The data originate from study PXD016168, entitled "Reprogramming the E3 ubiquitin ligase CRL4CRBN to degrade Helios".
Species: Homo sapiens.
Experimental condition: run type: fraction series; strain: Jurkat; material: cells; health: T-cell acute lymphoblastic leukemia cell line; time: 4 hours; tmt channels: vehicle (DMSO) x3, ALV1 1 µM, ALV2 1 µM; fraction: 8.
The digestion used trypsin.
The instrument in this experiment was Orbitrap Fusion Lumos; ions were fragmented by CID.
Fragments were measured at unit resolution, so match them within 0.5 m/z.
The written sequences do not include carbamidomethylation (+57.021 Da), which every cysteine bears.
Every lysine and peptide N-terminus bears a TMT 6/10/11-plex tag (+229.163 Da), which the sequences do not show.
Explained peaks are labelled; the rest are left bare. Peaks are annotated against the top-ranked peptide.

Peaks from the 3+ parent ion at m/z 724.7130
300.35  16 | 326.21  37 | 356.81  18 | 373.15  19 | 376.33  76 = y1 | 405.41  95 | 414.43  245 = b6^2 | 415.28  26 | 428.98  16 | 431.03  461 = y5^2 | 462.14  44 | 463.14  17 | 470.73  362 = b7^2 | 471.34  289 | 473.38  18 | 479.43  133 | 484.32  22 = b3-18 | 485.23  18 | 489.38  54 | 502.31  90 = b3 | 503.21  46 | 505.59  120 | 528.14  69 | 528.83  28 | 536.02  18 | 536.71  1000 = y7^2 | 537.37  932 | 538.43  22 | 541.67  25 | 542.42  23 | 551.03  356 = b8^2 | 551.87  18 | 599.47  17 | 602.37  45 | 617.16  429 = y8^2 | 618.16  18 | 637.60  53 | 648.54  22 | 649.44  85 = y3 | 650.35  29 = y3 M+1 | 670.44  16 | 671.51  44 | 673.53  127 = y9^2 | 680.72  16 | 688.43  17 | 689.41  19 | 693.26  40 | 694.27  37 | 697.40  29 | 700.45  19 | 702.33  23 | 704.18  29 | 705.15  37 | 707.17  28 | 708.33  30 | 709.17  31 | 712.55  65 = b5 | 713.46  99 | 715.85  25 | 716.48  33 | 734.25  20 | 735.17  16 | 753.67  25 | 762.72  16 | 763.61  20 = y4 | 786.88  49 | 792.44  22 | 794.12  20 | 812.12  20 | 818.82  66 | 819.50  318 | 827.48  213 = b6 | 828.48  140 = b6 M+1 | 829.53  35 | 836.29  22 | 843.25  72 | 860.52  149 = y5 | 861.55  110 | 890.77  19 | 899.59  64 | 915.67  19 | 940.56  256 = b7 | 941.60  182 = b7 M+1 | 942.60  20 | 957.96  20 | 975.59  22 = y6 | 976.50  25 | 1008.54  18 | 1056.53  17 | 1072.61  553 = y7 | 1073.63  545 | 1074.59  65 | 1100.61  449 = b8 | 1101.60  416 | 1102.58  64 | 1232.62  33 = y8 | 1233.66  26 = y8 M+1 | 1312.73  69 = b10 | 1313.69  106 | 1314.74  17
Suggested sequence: GQSPLDLCPDPNLCK [0.99]
Precursor error: +2.4 ppm
Matched intensity: 52%
Backbone bonds with an ion: 10 of 14
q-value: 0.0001
Protein: E3 ubiquitin-protein ligase MIB1 (MIB1, Q86YT6)
Position in protein: 773-787
Protein's organism: Homo sapiens
Observed mass: 2171.117 Da
Order not fixed by the main ion series: G1-S3, P4-L5, L13-C14